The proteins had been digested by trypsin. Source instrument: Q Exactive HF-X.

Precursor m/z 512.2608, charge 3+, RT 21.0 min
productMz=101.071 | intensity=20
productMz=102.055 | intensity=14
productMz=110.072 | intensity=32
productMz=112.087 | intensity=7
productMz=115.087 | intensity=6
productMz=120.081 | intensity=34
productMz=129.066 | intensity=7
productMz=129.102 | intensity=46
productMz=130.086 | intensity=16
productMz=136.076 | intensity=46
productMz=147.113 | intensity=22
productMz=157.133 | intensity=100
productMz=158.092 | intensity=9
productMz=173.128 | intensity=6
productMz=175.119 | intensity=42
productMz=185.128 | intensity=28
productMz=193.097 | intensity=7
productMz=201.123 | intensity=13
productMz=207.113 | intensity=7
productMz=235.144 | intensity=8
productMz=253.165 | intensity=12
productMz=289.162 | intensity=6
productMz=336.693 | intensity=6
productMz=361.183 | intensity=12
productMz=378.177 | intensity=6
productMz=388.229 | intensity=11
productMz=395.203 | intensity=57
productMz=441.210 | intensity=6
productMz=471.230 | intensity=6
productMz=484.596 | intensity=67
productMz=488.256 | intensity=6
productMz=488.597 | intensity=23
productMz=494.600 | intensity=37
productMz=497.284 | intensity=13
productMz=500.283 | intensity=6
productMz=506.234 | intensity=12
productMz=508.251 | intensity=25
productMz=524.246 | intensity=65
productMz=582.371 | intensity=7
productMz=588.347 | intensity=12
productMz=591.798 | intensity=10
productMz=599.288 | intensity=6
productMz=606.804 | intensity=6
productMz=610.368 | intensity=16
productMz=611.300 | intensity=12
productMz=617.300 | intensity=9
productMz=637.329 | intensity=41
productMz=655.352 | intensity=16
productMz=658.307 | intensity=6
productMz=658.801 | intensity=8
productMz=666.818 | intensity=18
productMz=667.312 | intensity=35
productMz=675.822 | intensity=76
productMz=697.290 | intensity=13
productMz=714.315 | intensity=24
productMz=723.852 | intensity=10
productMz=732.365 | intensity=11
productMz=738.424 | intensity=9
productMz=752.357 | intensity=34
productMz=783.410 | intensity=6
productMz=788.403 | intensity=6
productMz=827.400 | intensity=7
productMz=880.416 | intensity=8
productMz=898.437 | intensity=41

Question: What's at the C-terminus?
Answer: It is arginine (R).

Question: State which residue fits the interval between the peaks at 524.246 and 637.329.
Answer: Spacing 113.083 -> leucine or isoleucine (L/I), residue mass 113.084.

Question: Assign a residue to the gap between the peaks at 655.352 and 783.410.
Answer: The separation is 128.058, consistent with glutamine (Q) at residue mass 128.059.

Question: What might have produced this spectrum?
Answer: ALERGQQDLEGYR
Match probability: 99%

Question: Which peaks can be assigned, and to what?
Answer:
y1 175.119
y3 395.203
y4 524.246
y5 637.329
y6 752.357
y7 880.416
y10++ 611.300
y11++ 675.822
y12++ 732.365
b2 185.128
b6 655.352
b7 783.410
b8 898.437
y1-NH3 158.092
y3-NH3 378.177
y4-H2O 506.234
y11-H2O++ 666.818
y11-NH3++ 667.312
y12-NH3++ 723.852
b8-NH3++ 441.210
a2 157.133
ERGQ internal 471.230
imm(Q) 101.071
imm(E) 102.055
imm(R-NH3) 112.087
imm(Y) 136.076

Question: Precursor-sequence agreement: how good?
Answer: The calculated value is m/z 512.2585, and the resulting error is +4.6 ppm.

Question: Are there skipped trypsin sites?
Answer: 1 skipped, after R4.

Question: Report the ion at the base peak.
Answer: m/z 157.133 corresponds to a2, i.e. the first 2 residues (AL), charge 1+, minus CO.